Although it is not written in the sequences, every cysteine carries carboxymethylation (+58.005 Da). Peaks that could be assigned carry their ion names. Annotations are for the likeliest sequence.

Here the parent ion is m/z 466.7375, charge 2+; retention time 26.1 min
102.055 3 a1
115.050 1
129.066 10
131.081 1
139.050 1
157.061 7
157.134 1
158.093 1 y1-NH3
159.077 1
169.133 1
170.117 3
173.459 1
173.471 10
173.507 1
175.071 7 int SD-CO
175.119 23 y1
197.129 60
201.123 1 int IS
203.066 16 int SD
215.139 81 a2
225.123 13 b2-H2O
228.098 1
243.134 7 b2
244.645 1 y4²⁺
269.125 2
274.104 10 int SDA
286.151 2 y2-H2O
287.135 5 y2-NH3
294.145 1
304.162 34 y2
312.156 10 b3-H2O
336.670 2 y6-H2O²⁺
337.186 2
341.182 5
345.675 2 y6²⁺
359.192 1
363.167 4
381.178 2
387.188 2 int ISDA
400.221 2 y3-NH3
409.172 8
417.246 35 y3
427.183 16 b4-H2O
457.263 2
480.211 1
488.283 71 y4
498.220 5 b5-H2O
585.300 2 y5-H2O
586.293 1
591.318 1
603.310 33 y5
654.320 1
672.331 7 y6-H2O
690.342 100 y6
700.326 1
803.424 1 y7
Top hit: EISDAIER (secure)
Mods: none
Formula: C38H65N11O16
Mass error: -0.7 ppm
Explained intensity: 78%
Bond coverage: 7 of 7
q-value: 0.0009
Measured neutral mass: 931.460 Da
Residues whose order the peaks leave open: none

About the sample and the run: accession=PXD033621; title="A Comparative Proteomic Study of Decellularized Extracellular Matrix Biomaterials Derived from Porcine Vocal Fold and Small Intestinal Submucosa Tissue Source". Sample origin: Sus scrofa. Sample details: material: small intestinal submucosa; treatment: decellularized (commercial). Protease used: trypsin. The instrument in this experiment was Orbitrap Fusion.